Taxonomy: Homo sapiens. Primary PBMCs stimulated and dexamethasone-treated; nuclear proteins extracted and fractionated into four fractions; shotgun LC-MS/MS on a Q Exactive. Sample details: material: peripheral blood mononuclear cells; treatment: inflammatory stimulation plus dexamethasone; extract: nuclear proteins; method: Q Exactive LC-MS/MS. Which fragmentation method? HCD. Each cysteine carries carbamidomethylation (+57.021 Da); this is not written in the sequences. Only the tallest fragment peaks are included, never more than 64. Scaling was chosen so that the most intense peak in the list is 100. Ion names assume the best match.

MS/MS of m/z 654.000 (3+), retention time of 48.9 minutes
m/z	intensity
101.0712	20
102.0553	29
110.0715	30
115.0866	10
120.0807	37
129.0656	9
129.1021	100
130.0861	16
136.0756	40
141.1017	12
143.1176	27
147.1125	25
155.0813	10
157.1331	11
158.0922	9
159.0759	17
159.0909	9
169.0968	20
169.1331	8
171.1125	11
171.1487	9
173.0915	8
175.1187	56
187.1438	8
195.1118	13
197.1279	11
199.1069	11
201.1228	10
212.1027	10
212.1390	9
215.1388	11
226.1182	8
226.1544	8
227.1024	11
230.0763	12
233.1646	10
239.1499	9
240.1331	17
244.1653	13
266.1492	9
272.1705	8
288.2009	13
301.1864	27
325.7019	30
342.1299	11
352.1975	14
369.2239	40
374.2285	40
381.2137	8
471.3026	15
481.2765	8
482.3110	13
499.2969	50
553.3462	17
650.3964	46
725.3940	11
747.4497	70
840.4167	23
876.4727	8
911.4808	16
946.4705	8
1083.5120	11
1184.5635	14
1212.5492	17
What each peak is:
  101.07 immonium Q
  102.06 immonium E
  158.09 y1-NH3
  175.12 y1
  266.15 internal-PPA
  272.17 y2
  325.70 y6^2
  342.13 internal-PED
  352.20 y3-NH3
  369.22 y3
  374.23 y7^2
  471.30 a4
  482.31 y4
  499.30 b4
  553.35 y5
  650.40 y6
  725.39 b6
  747.45 y7
  840.42 b7
  1083.51 b9
  1212.55 b10
Likeliest peptide: RQTLPEDNEEPPALPPR picked at isotope +1 (probable)
Modifications: none; Intensity explained: 44%; Cleavages seen: 11 of 16; From protein: Hematopoietic lineage cell-specific protein (HCLS1, P14317); Location: 331-347; Precursor neutral mass: 1958.978 Da (M+1 peak)